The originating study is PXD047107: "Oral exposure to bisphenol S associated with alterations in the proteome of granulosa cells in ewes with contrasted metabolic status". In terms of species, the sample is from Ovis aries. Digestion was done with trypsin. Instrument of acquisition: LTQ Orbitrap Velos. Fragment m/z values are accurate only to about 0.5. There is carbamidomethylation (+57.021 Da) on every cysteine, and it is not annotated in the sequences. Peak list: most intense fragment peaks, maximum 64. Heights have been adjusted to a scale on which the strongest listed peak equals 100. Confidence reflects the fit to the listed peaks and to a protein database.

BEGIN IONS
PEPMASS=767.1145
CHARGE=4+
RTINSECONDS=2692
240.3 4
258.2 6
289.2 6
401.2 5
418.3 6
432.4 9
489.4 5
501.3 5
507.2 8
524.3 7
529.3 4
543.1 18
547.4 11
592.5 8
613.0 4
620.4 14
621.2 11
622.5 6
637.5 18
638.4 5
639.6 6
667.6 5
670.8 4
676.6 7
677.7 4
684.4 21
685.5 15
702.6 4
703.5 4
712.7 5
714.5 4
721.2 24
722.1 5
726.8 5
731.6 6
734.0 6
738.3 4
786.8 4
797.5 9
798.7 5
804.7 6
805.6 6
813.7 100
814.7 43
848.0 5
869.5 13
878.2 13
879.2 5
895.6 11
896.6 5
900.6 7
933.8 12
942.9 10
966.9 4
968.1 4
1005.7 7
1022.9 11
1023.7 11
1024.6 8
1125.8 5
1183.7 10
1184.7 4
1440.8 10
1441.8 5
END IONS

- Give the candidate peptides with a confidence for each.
  (pyro)-QKVGQLEEQCQEPCQDTVKIHDVTGR
Posterior probability: 0.99
Next best: none in contention

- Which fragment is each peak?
  - b2, 240.3
- y4, 432.4
- b5, 524.3
- y5-18, 529.3
- y14(3+), 543.1
- y5, 547.4
- b10(2+), 592.5
- b6-17, 620.4
- b6, 637.5
- b6 M+1, 638.4
- y6, 684.4
- b12(2+), 721.2
- y7, 797.5
- y14(2+), 813.7
- y15(2+), 878.2
- b8, 895.6
- b8 M+1, 896.6
- b9-18, 1005.7
- y10, 1125.8
- b10, 1183.7
- b10 M+1, 1184.7
- b12, 1440.8
- b12 M+1, 1441.8

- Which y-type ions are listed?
  y4, y5, y6, y7, y10, y14 and y15.

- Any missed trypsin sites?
  It contains 2, located after K2 and K19.

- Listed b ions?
  b2, b5, b6, b8, b10 and b12.